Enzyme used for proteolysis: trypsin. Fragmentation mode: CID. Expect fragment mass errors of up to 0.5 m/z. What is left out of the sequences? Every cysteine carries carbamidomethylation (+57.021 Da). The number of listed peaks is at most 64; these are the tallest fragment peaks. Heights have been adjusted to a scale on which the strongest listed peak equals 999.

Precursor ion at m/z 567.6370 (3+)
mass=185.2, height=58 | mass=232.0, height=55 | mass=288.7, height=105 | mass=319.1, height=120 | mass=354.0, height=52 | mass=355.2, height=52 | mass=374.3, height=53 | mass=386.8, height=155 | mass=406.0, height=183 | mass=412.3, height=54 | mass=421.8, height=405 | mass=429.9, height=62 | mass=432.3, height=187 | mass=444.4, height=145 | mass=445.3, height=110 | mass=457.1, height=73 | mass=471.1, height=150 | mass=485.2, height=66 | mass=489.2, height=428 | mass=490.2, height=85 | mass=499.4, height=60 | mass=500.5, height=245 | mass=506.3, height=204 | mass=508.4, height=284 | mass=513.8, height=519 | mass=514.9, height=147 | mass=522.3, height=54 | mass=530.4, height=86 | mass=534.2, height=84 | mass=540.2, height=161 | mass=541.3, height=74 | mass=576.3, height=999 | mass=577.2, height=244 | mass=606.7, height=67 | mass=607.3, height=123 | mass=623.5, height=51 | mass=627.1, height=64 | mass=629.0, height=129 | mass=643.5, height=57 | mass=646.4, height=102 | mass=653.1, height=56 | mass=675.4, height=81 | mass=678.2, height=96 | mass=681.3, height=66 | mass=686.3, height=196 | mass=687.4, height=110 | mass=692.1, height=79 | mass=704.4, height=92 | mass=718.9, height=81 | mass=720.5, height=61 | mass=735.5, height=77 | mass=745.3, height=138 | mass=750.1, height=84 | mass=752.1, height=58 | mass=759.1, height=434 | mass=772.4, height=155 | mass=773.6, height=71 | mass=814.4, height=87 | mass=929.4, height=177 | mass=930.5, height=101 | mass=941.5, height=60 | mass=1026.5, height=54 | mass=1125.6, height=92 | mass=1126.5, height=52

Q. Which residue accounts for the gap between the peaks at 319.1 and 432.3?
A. Observed difference: 113.2. Matching residue: leucine or isoleucine (L/I). Residue mass: 113.1.

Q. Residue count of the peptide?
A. 16 residues long.

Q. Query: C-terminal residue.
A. Arginine, symbol R.

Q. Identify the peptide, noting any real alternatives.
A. ALPYLQQDPVSGLSGR
Match confidence: 99%

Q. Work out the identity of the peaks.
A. 576.3 -> y6, 513.8 -> b9++, 759.1 -> y14++, 489.2 -> y5, 508.4 -> y10++, 577.2 -> y6 13C, 686.3 -> b6, 432.3 -> y4, 929.4 -> b8, 386.8 -> y8++, 772.4 -> y8, 444.4 -> y9++, 629.0 -> y12++, 607.3 -> b11++, 319.1 -> y3, 687.4 -> b6 13C, 288.7 -> y6++, 930.5 -> b8 13C, 1125.6 -> b10, 814.4 -> b7, 490.2 -> y5 13C, 675.4 -> y7, 735.5 -> b14++, 773.6 -> y8 13C, 499.4 -> y10-H2O++, 185.2 -> b2, 232.0 -> y2, 1026.5 -> b9